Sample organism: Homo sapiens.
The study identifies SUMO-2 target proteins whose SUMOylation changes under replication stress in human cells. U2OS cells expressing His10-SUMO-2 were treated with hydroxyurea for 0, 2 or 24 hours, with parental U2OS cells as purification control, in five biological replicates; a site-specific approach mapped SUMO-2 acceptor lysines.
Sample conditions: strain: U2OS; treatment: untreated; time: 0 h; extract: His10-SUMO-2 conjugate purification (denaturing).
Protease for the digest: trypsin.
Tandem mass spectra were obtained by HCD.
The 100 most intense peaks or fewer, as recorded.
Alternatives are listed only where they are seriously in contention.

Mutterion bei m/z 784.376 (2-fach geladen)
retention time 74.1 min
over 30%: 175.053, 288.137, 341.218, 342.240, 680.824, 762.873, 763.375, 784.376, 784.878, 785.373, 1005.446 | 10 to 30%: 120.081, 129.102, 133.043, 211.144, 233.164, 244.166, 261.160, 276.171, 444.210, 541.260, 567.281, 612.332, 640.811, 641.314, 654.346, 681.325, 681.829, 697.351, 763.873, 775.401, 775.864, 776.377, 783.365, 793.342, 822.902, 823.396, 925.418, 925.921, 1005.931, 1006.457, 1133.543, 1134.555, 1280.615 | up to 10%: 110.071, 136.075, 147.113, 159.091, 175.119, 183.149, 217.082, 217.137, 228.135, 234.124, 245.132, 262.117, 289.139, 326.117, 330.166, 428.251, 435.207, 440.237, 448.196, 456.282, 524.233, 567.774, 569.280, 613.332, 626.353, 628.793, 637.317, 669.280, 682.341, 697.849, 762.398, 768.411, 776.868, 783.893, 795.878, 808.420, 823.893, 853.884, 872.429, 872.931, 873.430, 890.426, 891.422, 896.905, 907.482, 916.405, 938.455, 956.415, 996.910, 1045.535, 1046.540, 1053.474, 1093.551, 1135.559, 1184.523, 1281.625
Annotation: y1 at 147.113; y2 at 244.166; y3 at 341.218; y4 at 428.251; y6 at 612.332; y7 at 775.401; y8 at 890.426; y9 at 1005.446; y10 at 1133.543; y10 2+ at 567.281; y11 at 1280.615; y11 2+ at 640.811; y12 2+ at 697.351; b1 at 175.053; b2 at 288.137; b3 at 435.207; b6 at 793.342; b7 at 956.415; b8 at 1053.474; y1-H2O at 129.102; y8-H2O at 872.429; parent-NH3 2+ at 775.864; parent 2+ at 784.376; internal-LF-CO at 233.164; internal-LF at 261.160; internal-FK at 276.171; imm F at 120.081; imm Y at 136.075; b2 iso1 at 289.139; y6 iso1 at 613.332; y11 2+ iso1 at 641.314; y12 2+ iso1 at 697.849; parent 2+ iso1 at 784.878; parent 2+ iso2 at 785.373; y8-H2O iso1 at 873.430; y8 iso1 at 891.422; y9 iso1 at 1006.457; y10 iso1 at 1134.555; y10 iso2 at 1135.559; y11 iso1 at 1281.625
Potential peptides: {"[Carbamyl]-MLFKDDYPSSPPK": 0.99}
Modified residues: carbamylation on the N-terminus; Molecular formula: C71H106N16O22S; Source protein: SUMO-conjugating enzyme UBC9 (UBE2I, P63279); Protein's organism: Homo sapiens; Residues the ladder does not order: none